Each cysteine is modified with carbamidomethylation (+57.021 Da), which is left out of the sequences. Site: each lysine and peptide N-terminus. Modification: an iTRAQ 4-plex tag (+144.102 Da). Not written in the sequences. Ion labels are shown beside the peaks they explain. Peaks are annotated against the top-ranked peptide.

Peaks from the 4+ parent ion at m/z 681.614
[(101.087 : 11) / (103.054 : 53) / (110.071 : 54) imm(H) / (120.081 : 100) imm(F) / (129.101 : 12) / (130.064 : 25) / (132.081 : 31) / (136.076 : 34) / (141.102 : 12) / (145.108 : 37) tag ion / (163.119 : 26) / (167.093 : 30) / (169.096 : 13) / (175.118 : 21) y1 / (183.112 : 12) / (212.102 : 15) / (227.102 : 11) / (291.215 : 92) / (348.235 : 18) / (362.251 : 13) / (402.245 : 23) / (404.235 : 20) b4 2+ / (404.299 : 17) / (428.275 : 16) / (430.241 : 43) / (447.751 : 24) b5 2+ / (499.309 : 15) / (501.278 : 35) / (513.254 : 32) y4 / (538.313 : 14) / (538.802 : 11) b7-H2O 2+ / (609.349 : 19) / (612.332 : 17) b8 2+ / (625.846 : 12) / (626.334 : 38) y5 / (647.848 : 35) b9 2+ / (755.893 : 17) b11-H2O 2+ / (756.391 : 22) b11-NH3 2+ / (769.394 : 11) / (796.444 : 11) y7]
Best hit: KNFESLSEAFSVASAAAVLSHNR, 90%
Elemental formula: C114[13C]6H191N33[15N]2O37; Bonds covered: 8 of 22; From protein: Dolichyl-diphosphooligosaccharide--protein glycosyltransferase subunit 2 (RPN2, P04844); Location: 244-266; Taxon: Homo sapiens; Order not shown by the fragments: K1-E4, L6-E8, F10-A16, A17-V18, S20-N22

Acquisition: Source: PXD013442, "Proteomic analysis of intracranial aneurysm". The sample analysed here came from Homo sapiens. Conditions of this sample: material: brain vessel tissue; groups in itraq mix: control and three intracranial aneurysm subgroups (pooled). Protease used: trypsin. Run on LTQ Orbitrap, fragmented with HCD.